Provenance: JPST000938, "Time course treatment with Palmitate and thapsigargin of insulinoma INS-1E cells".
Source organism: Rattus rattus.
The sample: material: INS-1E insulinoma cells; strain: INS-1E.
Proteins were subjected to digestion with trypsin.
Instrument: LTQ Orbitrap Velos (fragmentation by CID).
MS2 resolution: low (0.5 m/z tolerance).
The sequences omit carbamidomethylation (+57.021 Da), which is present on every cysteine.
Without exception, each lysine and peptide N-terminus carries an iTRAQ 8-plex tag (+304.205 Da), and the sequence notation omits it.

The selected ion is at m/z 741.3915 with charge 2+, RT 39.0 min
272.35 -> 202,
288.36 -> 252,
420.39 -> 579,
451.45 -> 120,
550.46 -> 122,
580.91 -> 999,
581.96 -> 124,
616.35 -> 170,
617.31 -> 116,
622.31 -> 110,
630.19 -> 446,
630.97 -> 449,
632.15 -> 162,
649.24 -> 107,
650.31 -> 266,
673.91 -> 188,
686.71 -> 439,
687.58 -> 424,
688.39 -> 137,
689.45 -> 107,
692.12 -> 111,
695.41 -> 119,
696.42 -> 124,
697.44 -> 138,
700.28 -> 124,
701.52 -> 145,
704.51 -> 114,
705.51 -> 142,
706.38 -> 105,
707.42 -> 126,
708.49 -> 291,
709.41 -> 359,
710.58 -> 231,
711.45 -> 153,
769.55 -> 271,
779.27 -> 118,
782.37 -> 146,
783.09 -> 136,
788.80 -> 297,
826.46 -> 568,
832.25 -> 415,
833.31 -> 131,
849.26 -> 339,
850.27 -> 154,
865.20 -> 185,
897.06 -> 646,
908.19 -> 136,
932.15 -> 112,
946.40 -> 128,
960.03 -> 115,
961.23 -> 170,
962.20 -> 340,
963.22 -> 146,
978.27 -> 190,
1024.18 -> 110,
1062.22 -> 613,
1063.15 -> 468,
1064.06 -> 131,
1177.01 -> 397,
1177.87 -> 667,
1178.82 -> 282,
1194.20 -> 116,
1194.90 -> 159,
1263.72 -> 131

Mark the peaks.
- y2, 288.36
- y7, 832.25
- y9, 1062.22
- b1, 420.39
- b3, 650.31
- b5, 865.20
- b6, 978.27
- a3, 622.31
- y7 M+1, 833.31
- y9 M+1, 1063.15

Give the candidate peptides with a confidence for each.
{"DTESQLSELR": "very likely, 95%"}